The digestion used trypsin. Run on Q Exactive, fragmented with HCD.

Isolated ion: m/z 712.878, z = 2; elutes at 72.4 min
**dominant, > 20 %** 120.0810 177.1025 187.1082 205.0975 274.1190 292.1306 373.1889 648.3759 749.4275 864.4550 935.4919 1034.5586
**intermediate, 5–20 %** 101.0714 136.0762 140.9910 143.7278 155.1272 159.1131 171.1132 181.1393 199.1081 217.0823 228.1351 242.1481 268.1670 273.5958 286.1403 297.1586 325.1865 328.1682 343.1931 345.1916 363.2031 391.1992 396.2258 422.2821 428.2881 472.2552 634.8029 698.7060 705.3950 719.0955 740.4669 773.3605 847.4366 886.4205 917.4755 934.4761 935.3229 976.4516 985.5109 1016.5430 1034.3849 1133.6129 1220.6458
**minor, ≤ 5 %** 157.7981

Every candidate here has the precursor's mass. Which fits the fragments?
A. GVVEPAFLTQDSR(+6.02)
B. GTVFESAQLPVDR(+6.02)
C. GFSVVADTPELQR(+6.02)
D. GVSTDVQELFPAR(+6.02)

Answer: C

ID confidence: very strong
Fragment assignments: 101.0714 imm Q, 120.0810 imm F, 159.1131 SV-CO internal, 171.1132 VA internal, 177.1025 a2, 181.1393 y1, 187.1082 SV internal, 199.1081 TP internal, 205.0975 b2, 217.0823 DT internal, 242.1481 LQ internal, 274.1190 b3-H2O, 286.1403 VAD internal, 292.1306 b3, 363.2031 a4, 373.1889 b4-H2O, 391.1992 b4, 422.2821 y3, 472.2552 b5-H2O, 648.3759 y5, 749.4275 y6, 847.4366 y7-NH3, 864.4550 y7, 917.4755 y8-H2O, 935.4919 y8, 1016.5430 y9-H2O, 1034.5586 y9, 1133.6129 y10, 1220.6458 y11